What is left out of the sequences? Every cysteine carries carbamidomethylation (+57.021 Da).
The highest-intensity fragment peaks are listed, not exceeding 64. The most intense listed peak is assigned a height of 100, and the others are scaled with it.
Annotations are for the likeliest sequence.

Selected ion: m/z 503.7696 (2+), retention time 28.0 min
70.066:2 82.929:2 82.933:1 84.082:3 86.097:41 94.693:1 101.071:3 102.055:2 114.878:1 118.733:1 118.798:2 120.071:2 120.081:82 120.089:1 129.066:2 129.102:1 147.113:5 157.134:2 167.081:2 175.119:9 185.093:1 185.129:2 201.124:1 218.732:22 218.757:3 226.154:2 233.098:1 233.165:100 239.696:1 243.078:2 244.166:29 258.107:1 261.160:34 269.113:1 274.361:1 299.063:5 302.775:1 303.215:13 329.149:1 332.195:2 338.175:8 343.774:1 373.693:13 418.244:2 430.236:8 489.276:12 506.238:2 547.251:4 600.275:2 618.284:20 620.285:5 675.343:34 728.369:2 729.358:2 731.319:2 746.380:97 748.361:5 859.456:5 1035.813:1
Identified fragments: y(1) +K (147.113); y(2) +R (303.215); y(3) +D (418.244); y(4) +A (489.276); y(6) +GE (675.343); y(6)²⁺ (338.175); y(7) +A (746.380); y(7)²⁺ (373.693); y(8) +L (859.456); y(8)²⁺ (430.236); b(2) +FL (261.160); b(3) +A (332.195); y(1)-H2O (129.102); y(7)-H2O (728.369); y(7)-NH3 (729.358); a(2) (233.165); internal AG-CO (101.071); internal AG (129.066); internal LA-CO (157.134); internal LA (185.129); internal AGE (258.107); imm(K-NH3) (84.082); imm(L/I) (86.097); imm(E) (102.055); imm(F) (120.081)
Peptide candidates:
  FLAGEADRK, very strong, 99%
Elemental formula: C44H71N13O14
Mass error: +0.3 ppm
Bond coverage: 7 of 8
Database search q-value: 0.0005
From protein: IP16008p (CG4898-RF, Q058U3)
Position in protein: 153-161
Stretches of unproven order: G4-E5

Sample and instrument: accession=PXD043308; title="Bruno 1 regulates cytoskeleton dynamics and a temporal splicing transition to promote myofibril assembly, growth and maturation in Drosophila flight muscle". Source species: Drosophila melanogaster. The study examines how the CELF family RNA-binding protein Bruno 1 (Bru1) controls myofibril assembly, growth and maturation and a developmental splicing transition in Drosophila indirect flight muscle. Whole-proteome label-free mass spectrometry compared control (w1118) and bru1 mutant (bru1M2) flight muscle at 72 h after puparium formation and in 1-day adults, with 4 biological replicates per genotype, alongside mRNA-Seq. Conditions of this sample: material: flight muscle. Digestion protease: trypsin. Fragmentation: HCD; instrument: Q Exactive HF.